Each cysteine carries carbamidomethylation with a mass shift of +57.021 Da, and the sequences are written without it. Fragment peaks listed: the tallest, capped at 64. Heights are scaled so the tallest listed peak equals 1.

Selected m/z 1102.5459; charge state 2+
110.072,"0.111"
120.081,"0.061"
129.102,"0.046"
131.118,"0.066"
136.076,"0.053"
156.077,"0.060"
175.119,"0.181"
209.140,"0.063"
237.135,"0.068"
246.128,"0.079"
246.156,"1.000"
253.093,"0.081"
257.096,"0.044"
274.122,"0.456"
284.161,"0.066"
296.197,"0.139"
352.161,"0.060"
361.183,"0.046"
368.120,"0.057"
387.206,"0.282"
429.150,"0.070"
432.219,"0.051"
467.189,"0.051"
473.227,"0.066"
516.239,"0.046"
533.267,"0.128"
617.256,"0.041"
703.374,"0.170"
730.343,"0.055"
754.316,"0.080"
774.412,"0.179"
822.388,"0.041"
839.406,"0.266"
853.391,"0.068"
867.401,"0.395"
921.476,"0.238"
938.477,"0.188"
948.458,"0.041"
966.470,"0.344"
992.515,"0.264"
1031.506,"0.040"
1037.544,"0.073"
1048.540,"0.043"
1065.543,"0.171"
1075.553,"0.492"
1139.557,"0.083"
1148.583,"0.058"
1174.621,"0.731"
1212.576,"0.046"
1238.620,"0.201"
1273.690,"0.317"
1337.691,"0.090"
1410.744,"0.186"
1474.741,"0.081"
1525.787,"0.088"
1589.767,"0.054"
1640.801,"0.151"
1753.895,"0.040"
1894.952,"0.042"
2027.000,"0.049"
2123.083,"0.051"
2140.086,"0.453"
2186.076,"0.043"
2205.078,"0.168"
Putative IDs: {"ICLLDDHVVM(ox)AFAGLTADAR": "99%"}
Modifications: oxidation on M10; Mass error: +0.3 ppm; Share of listed intensity explained: 81%; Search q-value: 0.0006; Measured neutral mass: 2203.077 Da
Ion assignments:
246.156 y2
1174.621 y12-CH4SO
1075.553 y11-CH4SO
274.122 b2
867.401 b7
966.470 b8
1273.690 y13-CH4SO
387.206 b3
839.406 a7
992.515 y10
921.476 y9
1238.620 y12
938.477 a8
1410.744 y14-CH4SO
175.119 y1
774.412 y8
1065.543 b9
703.374 y7
1640.801 y16-CH4SO
533.267 y5
110.072 immonium H
1337.691 y13
1139.557 y11
253.093 DH internal
1474.741 y14
246.128 a2
1037.544 a9
237.135 HV internal
209.140 HV-CO internal
120.081 immonium F
352.161 DHV internal
1148.583 b10-CH4SO
368.120 DDH internal
730.343 b6
1589.767 y15
467.189 DDHV internal
432.219 y4
2027.000 y19-CH4SO
1212.576 b10
516.239 y5-NH3
361.183 y3
948.458 b8-H2O
1753.895 y17-CH4SO

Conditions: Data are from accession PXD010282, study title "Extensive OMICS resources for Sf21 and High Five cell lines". Species in the dataset: Spodoptera frugiperda and Trichoplusia ni. The protein sample was treated with trypsin for digestion. Peaks come from MaxQuant's processed lists, in which most multiply charged fragments are given as 1+.